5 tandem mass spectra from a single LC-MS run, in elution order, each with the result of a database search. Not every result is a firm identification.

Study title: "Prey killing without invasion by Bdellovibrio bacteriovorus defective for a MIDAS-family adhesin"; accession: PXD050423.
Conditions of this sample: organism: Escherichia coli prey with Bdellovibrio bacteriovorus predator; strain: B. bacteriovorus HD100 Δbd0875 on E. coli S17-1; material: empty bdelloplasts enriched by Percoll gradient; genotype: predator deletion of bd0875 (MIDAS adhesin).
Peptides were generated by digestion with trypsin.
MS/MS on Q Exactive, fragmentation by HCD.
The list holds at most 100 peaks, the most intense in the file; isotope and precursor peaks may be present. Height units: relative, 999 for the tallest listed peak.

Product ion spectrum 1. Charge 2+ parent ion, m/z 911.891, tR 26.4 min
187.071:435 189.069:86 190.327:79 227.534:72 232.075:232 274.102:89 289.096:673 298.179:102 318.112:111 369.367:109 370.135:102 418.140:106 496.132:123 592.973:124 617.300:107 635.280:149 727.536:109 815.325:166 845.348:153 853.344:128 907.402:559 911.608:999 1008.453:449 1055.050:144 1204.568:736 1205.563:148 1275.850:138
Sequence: (carb)-GMGESNPVTGNTC(cam)DNVK
Match probability: 40%
Alternative assignments: none
Peaks accounted for: 1204.57 = y11, 289.10 = b3, 907.40 = y8, 1008.45 = y9, 187.07 = int. GE, 232.08 = b2, 815.33 = b8, 635.28 = y5, 1205.56 = y11 13C, 318.11 = int. MGE, 418.14 = b4, 298.18 = int. PVT, 274.10 = int. GES, 189.07 = int. MG

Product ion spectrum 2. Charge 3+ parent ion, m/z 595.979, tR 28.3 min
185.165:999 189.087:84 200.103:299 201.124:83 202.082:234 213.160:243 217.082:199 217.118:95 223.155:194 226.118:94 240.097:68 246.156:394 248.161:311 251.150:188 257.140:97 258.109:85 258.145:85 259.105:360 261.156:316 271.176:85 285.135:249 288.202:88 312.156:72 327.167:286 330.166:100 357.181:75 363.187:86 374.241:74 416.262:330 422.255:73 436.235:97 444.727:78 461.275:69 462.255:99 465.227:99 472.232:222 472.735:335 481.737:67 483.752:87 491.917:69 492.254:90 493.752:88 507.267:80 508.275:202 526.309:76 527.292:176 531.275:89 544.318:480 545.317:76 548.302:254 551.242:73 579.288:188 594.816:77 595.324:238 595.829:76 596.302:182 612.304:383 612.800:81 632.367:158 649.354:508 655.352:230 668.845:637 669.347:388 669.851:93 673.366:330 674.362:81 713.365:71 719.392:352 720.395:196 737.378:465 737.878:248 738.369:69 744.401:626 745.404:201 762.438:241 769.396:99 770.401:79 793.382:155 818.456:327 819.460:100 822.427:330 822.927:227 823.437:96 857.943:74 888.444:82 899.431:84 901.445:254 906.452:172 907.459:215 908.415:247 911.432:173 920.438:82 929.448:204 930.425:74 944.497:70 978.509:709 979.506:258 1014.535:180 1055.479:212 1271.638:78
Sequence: AAGLHLQESIAEQGALR and a sodium ion in place of a proton (+21.982 Da), position not fixed by the fragments
Match probability: 90%
Alternative assignments: none
Peaks accounted for: 668.85 = y12++, 744.40 = y7, 544.32 = y5, 737.38 = y13++, 669.35 = y12++ 13C, 612.30 = y11++, 822.43 = y15++, 673.37 = y6, 416.26 = y4, 200.10 = b3, 901.45 = a9, 737.88 = y13++ 13C, 655.35 = y6-H2O, 822.93 = y15++ 13C, 929.45 = b9, 745.40 = y7 13C, 527.29 = y5-NH3, 911.43 = b9-H2O, 465.23 = b9++, 669.85 = y12++ 13C2, 288.20 = y2, 271.18 = y2-NH3, 612.80 = y11++ 13C, 545.32 = y5 13C, 857.94 = y16++

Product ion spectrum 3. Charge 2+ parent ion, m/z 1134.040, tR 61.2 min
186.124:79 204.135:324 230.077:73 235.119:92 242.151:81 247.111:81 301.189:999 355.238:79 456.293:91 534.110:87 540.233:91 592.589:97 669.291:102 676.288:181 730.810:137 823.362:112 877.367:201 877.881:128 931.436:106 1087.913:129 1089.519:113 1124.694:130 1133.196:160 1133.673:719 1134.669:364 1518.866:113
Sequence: MGVDPWHNWEAHYEVLPGK with an M+2 precursor
Match probability: 60%
Alternative assignments: none
Peaks accounted for: 301.19 = y3, 204.14 = y2, 730.81 = b12++, 823.36 = b7, 186.12 = y2-H2O

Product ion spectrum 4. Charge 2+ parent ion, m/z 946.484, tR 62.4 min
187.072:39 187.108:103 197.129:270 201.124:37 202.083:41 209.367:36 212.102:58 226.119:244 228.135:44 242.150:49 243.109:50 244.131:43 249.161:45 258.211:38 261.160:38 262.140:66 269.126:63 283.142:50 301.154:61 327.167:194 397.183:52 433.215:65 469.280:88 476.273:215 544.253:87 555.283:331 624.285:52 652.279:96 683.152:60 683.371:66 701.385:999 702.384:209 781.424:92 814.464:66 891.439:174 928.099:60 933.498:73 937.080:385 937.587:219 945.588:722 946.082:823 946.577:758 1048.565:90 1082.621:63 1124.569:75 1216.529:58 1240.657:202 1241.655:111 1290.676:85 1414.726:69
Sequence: SVNPGFGGQSFIPQTLDK
Match probability: 90%
Alternative assignments: none
Peaks accounted for: 701.39 = y6, 555.28 = int. PQTLD, 476.27 = y4, 702.38 = y6 13C, 327.17 = int. PQT, 187.11 = b2, 1048.57 = y9, 544.25 = int. PGFGGQ, 1290.68 = y12, 262.14 = y2, 683.37 = y6-H2O, 814.46 = y7, 269.13 = int. NPG, 301.15 = b3, 243.11 = int. GGQ, 283.14 = b3-H2O, 244.13 = y2-H2O

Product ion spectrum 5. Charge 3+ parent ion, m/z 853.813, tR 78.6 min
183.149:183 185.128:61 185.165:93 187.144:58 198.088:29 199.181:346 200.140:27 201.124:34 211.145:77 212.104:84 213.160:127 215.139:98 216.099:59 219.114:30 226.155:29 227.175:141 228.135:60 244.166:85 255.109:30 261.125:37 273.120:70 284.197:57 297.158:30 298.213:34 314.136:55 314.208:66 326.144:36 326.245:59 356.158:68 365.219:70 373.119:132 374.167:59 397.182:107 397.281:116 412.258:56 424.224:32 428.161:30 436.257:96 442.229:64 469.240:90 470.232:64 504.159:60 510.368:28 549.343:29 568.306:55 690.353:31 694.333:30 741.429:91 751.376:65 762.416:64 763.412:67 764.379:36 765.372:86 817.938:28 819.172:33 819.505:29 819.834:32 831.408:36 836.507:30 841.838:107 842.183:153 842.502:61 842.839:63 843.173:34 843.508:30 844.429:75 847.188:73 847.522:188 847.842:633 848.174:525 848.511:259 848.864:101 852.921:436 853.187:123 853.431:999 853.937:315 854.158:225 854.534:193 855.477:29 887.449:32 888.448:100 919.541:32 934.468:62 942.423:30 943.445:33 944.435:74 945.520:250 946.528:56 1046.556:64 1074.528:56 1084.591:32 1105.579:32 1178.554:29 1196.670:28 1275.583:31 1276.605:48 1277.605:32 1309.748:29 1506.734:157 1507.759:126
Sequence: LLTGNTIVIKPSEFTPNNAIAFAK
Match probability: 90%
Alternative assignments: none
Peaks accounted for: 199.18 = a2, 945.52 = y9, 227.18 = b2, 436.26 = y4, 365.22 = y3, 1046.56 = y10, 946.53 = y9 13C, 201.12 = y2-NH3, 549.34 = y5, 817.94 = y15++, 200.14 = y2-H2O